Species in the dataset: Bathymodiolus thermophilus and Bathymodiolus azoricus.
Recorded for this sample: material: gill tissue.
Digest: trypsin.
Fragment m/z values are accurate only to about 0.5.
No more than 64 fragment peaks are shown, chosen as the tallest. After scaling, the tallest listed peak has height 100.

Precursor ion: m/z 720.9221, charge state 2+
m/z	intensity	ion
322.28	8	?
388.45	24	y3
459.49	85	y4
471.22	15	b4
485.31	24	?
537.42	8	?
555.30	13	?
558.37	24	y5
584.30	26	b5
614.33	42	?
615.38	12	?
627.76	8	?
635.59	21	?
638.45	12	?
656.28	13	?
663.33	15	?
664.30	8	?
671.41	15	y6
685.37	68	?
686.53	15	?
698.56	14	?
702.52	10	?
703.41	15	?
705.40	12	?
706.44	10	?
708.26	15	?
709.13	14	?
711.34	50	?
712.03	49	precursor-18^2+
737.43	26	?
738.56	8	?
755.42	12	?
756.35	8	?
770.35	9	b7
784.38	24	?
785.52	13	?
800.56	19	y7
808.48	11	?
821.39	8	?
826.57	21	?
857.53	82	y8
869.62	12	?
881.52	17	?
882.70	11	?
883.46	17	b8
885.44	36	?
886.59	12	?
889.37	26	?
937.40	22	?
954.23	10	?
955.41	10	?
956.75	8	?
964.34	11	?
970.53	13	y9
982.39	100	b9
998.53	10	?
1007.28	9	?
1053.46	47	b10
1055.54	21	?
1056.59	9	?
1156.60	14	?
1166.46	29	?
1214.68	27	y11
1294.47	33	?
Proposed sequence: IIDEIGELVALQK - high
Chemical formula: C65H113N15O21
Calculated mass: 1439.8235 Da
Error: +4.2 ppm
Backbone bonds with an ion: 8 of 12
Neutral mass: 1439.830 Da
Order taken from the database: D3-E4, L11-K13